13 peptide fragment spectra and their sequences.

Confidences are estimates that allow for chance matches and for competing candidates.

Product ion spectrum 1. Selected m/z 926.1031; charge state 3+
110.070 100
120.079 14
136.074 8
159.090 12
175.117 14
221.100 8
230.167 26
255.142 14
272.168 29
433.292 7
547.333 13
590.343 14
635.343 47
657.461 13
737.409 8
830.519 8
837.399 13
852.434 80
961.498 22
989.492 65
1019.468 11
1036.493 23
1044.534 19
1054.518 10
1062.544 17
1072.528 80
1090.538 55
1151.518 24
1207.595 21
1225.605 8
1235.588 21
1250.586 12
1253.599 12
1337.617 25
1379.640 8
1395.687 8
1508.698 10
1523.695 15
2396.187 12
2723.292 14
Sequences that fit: {"[TMT6plex]-VFNFDHTYWSVDQASDSYIPR": 0.99}
Modifications: a TMT 6/10/11-plex tag on the N-terminus; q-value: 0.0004; Protein match: Kinesin motor domain-containing protein (NEMVEDRAFT_v1g97853, A7RYD6); Neutral mass: 2775.287 Da
Peak identities:
ion	m/z
imm H	110.070
imm F	120.079
imm Y	136.074
imm W	159.090
y1	175.117
intact tag	230.167
y2-NH3	255.142
y2	272.168
b3	590.343
y5	635.343
b4	737.409
y7	837.399
b5	852.434
a6	961.498
b6	989.492
y9-NH3	1019.468
y9	1036.493
a7	1062.544
b7-H2O	1072.528
b7	1090.538
y10	1151.518
a8	1225.605
b8-H2O	1235.588
y11	1250.586
b8	1253.599
y12	1337.617
b10-H2O	1508.698
y13	1523.695

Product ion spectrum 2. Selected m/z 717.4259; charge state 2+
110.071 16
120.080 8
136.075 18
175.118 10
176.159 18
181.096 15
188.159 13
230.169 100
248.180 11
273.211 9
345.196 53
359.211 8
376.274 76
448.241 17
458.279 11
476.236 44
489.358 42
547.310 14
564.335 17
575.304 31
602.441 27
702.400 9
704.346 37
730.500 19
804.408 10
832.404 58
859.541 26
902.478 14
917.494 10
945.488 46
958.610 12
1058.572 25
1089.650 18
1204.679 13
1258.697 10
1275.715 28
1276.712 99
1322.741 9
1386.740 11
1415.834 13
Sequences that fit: {"[TMT6plex]-DMVEQLLK[TMT6plex]": 0.99}
Modifications: a TMT 6/10/11-plex tag on the N-terminus and a TMT 6/10/11-plex tag on K8; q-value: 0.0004; Protein match: Uncharacterized protein (NEMVEDRAFT_v1g247373, A7STU3); Neutral mass: 1432.837 Da
Peak identities:
ion	m/z
intact tag	230.169
b1	345.196
y1	376.274
a2	448.241
b2	476.236
y2	489.358
a3	547.310
b3	575.304
y3	602.441
b4	704.346
y4	730.500
a5	804.408
b5	832.404
y5	859.541
a6	917.494
b6	945.488
y6	958.610
b7	1058.572
y7	1089.650

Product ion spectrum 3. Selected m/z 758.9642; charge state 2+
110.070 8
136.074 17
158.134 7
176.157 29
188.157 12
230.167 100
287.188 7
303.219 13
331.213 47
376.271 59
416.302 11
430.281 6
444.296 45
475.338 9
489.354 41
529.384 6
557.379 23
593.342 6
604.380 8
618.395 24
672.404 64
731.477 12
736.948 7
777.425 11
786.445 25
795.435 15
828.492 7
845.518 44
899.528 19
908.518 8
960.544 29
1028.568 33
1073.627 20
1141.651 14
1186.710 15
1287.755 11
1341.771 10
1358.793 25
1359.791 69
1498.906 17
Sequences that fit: {"[TMT6plex]-TLIDNLELK[TMT6plex]": 0.99}
Modifications: a TMT 6/10/11-plex tag on the N-terminus and a TMT 6/10/11-plex tag on K9; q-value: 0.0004; Protein match: Cleavage and polyadenylation specificity factor subunit 2 (NEMVEDRAFT_v1g89357, A7RPX1); Neutral mass: 1515.914 Da
Peak identities:
ion	m/z
intact tag	230.167
a1	303.219
b1	331.213
y1	376.271
a2	416.302
b2	444.296
y2	489.354
a3	529.384
b3	557.379
y3	618.395
b4	672.404
y4	731.477
b5	786.445
y5-NH3	828.492
y5	845.518
b6	899.528
y6	960.544
b7	1028.568
y7	1073.627
b8	1141.651
y8	1186.710

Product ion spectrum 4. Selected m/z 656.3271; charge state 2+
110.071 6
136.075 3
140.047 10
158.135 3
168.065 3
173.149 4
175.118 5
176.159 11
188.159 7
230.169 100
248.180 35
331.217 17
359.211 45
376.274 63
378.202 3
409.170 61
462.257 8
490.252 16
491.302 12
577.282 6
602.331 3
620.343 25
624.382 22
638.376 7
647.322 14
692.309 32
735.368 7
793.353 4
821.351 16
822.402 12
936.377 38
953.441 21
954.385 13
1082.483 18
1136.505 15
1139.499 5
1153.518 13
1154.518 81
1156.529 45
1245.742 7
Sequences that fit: {"[TMT6plex]-EMSDEDK[TMT6plex]": 0.99}
Modifications: a TMT 6/10/11-plex tag on the N-terminus and a TMT 6/10/11-plex tag on K7; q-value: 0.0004; Protein match: HMG box domain-containing protein (NEMVEDRAFT_v1g185184, A7S3C7); Neutral mass: 1310.640 Da
Peak identities:
ion	m/z
intact tag	230.169
a1	331.217
b1	359.211
y1	376.274
a2	462.257
b2	490.252
y2	491.302
b3	577.282
y3-H2O	602.331
y3	620.343
prec-H2O 2+	647.322
b4	692.309
y4	735.368
a5	793.353
b5	821.351
y5	822.402
b6	936.377
y6	953.441

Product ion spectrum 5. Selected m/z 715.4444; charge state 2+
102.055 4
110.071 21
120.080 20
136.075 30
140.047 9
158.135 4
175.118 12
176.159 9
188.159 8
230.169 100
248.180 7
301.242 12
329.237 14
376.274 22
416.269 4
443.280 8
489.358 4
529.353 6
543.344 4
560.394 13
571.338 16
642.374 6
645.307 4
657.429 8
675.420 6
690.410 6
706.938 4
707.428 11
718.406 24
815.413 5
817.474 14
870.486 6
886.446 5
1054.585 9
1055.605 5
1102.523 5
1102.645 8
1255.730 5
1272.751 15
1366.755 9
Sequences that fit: {"[TMT6plex]-VNQAIDALK[TMT6plex]": 0.99}
Modifications: a TMT 6/10/11-plex tag on the N-terminus and a TMT 6/10/11-plex tag on K9; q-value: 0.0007; Protein match: Uncharacterized protein (NEMVEDRAFT_v1g207976, A7S7G8); Neutral mass: 1428.874 Da
Peak identities:
ion	m/z
intact tag	230.169
a1	301.242
b1	329.237
y1	376.274
b2	443.280
y2	489.358
a3	543.344
y3	560.394
b3	571.338
b4	642.374
y4	675.420
b6	870.486

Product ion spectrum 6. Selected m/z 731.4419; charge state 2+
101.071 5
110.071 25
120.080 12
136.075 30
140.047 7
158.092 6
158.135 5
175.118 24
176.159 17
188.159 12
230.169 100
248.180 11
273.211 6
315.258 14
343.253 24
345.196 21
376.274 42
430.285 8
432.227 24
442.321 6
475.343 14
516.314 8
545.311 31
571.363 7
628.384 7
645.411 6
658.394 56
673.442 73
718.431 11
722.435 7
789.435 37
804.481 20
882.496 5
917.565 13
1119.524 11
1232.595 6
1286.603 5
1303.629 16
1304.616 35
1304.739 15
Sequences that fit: {"[TMT6plex]-DSILMPTVK[TMT6plex]": 0.99}
Modifications: a TMT 6/10/11-plex tag on the N-terminus and a TMT 6/10/11-plex tag on K9; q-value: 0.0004; Protein match: Phosphatase PP2A regulatory subunit A/Splicing factor 3B subunit 1-like HEAT repeat domain-containing protein (NEMVEDRAFT_v1g237453, A7SRI7); Neutral mass: 1460.869 Da
Peak identities:
ion	m/z
intact tag	230.169
b1	345.196
y1	376.274
b2	432.227
y2	475.343
b3	545.311
b4	658.394
y4	673.442
prec-H2O 2+	722.435
b5	789.435
y5	804.481
y6	917.565

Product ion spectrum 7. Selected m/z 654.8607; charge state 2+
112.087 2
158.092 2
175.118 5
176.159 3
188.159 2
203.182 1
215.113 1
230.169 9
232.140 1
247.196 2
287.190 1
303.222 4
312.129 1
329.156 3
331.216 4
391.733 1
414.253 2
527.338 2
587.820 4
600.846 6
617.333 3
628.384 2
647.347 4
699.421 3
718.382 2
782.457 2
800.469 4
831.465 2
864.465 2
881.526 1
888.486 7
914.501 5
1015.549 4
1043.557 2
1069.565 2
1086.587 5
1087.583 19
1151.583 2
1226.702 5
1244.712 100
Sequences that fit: {"[TMT6plex]-TM[Oxidation]LTATVNGR": 0.90}
Modifications: a TMT 6/10/11-plex tag on the N-terminus and oxidation on M2; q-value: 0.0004; Neutral mass: 1307.707 Da
Peak identities:
ion	m/z
imm R-NH3	112.087
y1-NH3	158.092
y1	175.118
y2-NH3	215.113
intact tag	230.169
y2	232.140
a1	303.222
y3-NH3	329.156
b1	331.216
b2-CH4SO	414.253
b3-CH4SO	527.338
y6	617.333
b4-CH4SO	628.384
b5-CH4SO	699.421
y7	718.382
b6-CH4SO	800.469
y8	831.465
b6	864.465
y9-CH4SO	914.501

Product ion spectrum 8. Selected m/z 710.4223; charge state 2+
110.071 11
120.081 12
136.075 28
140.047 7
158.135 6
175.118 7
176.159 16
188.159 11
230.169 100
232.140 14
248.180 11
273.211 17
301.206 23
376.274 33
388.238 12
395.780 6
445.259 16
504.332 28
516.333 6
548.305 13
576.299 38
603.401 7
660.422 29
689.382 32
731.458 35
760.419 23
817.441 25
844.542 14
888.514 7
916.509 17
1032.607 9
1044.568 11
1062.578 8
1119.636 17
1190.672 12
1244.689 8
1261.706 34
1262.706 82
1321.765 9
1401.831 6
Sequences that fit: {"[TMT6plex]-ASGMIAGVQK[TMT6plex]": 0.99}
Modifications: a TMT 6/10/11-plex tag on the N-terminus and a TMT 6/10/11-plex tag on K10; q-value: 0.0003; Neutral mass: 1418.830 Da
Peak identities:
ion	m/z
intact tag	230.169
a1	273.211
b1	301.206
y1	376.274
b2	388.238
b3	445.259
y2	504.332
a4	548.305
b4	576.299
y3	603.401
y4	660.422
b5	689.382
y5	731.458
b6	760.419
b7	817.441
y6	844.542
a8	888.514
b8	916.509
y8	1032.607
b9	1044.568
y9	1119.636

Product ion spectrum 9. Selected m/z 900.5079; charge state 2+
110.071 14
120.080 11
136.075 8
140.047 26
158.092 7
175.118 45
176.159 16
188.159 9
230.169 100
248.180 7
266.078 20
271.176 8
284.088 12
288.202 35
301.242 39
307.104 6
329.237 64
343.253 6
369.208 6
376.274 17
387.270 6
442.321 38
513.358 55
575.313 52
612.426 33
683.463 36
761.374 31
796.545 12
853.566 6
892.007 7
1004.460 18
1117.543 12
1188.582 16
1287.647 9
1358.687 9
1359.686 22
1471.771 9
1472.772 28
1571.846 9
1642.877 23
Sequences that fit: {"[TMT6plex]-VLAVAIGADADASELR": 0.99}
Modifications: a TMT 6/10/11-plex tag on the N-terminus; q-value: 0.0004; Protein match: VWFA domain-containing protein (NEMVEDRAFT_v1g207953, A7S7E3); Neutral mass: 1799.001 Da
Peak identities:
ion	m/z
y1-NH3	158.092
y1	175.118
intact tag	230.169
y2-NH3	271.176
y2	288.202
a1	301.242
b1	329.237
b2	442.321
b3	513.358
y5	575.313
b4	612.426
b5	683.463
y7	761.374
b6	796.545
b7	853.566
y10	1004.460
y11	1117.543
y12	1188.582
y13	1287.647
y14	1358.687
y15	1471.771

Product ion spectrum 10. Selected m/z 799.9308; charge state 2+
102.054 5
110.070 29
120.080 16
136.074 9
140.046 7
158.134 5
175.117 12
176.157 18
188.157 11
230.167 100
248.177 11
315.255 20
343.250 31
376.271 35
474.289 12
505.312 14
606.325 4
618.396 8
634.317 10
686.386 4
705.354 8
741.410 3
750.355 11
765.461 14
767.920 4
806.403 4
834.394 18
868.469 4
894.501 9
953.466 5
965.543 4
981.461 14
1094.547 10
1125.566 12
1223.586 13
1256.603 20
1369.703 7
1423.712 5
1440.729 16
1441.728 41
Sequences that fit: {"[TMT6plex]-IMC[Carbamidomethyl]AEFLEK[TMT6plex]": 0.99}
Modifications: a TMT 6/10/11-plex tag on the N-terminus, carbamidomethylation on C3 and a TMT 6/10/11-plex tag on K9; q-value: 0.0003; Protein match: Mo25-like protein (NEMVEDRAFT_v1g185991, A7S5R7); Neutral mass: 1597.847 Da
Peak identities:
ion	m/z
imm E	102.054
imm F	120.080
intact tag	230.167
a1	315.255
b1	343.250
y1	376.271
b2	474.289
y2	505.312
a3	606.325
y3	618.396
b3	634.317
b4	705.354
y4	765.461
a5	806.403
b5	834.394
y5	894.501
a6	953.466
y6	965.543
b6	981.461
b7	1094.547
y7	1125.566
b8	1223.586
y8	1256.603

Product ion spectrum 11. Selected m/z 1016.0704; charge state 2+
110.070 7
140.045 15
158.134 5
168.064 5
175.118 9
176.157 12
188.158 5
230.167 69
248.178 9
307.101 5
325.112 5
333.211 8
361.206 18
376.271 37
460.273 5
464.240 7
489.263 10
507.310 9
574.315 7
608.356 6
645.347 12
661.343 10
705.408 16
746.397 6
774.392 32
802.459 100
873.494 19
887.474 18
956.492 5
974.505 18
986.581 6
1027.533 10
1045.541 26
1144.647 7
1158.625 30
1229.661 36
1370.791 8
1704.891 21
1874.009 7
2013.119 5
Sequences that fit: {"[TMT6plex]-MVNSPPALTSLSEVK[TMT6plex]": 0.90}
Modifications: a TMT 6/10/11-plex tag on the N-terminus and a TMT 6/10/11-plex tag on K15; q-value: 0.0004; Neutral mass: 2030.126 Da
Peak identities:
ion	m/z
intact tag	230.167
a1	333.211
b1	361.206
y1	376.271
b2	460.273
b3	574.315
b4	661.343
y11	1370.791

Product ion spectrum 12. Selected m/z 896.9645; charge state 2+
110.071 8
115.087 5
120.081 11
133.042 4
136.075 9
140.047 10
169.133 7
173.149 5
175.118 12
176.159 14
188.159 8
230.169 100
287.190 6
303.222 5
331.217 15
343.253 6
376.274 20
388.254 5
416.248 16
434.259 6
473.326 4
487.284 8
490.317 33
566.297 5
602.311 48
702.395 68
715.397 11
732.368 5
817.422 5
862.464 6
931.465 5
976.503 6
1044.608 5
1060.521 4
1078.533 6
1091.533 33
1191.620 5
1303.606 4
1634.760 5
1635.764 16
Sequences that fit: {"[TMT6plex]-WADIFNDPDNK[TMT6plex]": 0.99}
Modifications: a TMT 6/10/11-plex tag on the N-terminus and a TMT 6/10/11-plex tag on K11; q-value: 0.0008; Protein match: Transcriptional regulator ATRX homolog (NEMVEDRAFT_v1g94894, A7RVR6); Neutral mass: 1791.914 Da
Peak identities:
ion	m/z
imm F	120.081
intact tag	230.169
y1	376.274
a1	388.254
b1	416.248
b2	487.284
y2	490.317
b3	602.311
y4	702.395
b4	715.397
y5	817.422
b5	862.464
y6	931.465
b6	976.503
y7-H2O	1060.521
y7	1078.533
b7	1091.533
y8	1191.620
b9	1303.606

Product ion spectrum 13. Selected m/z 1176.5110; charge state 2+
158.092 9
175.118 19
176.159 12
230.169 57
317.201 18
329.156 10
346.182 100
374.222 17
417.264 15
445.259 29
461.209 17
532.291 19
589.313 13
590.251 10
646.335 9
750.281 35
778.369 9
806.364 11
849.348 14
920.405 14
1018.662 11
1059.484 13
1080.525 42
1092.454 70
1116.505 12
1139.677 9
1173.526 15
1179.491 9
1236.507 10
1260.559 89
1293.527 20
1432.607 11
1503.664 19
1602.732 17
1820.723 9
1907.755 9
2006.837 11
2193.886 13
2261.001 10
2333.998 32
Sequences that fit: {"[TMT6plex]-SGASGGC[Carbamidomethyl]NGDSGGPLVC[Carbamidomethyl]EDNGR": 0.99}
Modifications: a TMT 6/10/11-plex tag on the N-terminus, carbamidomethylation on C7 and carbamidomethylation on C17; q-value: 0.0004; Protein match: Peptidase S1 domain-containing protein (NEMVEDRAFT_v1g124772, A7SNF5); Neutral mass: 2351.007 Da
Peak identities:
ion	m/z
y1-NH3	158.092
y1	175.118
intact tag	230.169
b1	317.201
y3-NH3	329.156
y3	346.182
b2	374.222
a3	417.264
b3	445.259
y4	461.209
b4	532.291
b5	589.313
y5	590.251
b6	646.335
y6	750.281
a7	778.369
b7	806.364
y7	849.348
b8	920.405
y9	1059.484
b10	1092.454
y10	1116.505
y11	1173.526
b11	1179.491
b12	1236.507
y12	1260.559
b13	1293.527
y14	1432.607
b15	1503.664
b16	1602.732
y18	1820.723
y19	1907.755
b19	2006.837

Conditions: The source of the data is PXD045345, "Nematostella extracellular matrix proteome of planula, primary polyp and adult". Sample source (organism): Nematostella vectensis. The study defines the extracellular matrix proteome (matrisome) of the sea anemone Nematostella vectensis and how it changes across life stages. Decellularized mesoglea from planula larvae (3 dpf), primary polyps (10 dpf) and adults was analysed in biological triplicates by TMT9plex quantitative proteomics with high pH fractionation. The peptides result from digestion with trypsin. Run on Q Exactive.